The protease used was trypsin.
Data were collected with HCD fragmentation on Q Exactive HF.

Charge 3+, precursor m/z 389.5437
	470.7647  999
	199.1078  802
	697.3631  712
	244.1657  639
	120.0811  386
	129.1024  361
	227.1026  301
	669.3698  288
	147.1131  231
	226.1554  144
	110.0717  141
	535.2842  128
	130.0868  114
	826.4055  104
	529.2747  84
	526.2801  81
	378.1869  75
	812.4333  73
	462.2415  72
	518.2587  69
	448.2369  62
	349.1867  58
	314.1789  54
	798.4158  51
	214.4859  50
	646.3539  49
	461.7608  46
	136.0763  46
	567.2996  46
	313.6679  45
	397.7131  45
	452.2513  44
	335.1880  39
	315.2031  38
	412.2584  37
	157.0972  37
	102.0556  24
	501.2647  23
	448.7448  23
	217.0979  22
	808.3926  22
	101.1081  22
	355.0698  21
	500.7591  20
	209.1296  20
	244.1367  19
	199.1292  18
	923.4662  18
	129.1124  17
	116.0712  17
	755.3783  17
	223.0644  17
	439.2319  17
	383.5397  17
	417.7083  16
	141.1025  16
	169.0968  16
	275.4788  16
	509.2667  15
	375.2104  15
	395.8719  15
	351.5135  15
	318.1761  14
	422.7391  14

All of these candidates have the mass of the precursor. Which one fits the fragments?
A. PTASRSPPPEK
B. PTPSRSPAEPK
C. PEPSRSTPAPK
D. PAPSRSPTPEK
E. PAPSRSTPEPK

C - PEPSRSTPAPK. The counts of b and y ions that match are 6 for A, 8 for B, 12 for C, 4 for D and 9 for E.

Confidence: 0.99
Assigned peaks:
- immonium K, 101.1081
- immonium E, 102.0556
- y1-H2O, 129.1024
- immonium R, 129.1124
- y1-NH3, 130.0868
- internal PA-CO, 141.1025
- y1, 147.1131
- internal PA, 169.0968
- a2, 199.1078
- y2-H2O, 226.1554
- b2, 227.1026
- y2, 244.1657
- y9+++, 314.1789
- y3, 315.2031
- b7++, 378.1869
- prec-H2O+++, 383.5397
- y4, 412.2584
- b8-H2O++, 417.7083
- y9-H2O++, 461.7608
- b9++, 462.2415
- y9++, 470.7647
- y10-H2O++, 526.2801
- internal PSRST, 529.2747
- y10++, 535.2842
- b5, 567.2996
- b7, 755.3783
- b9, 923.4662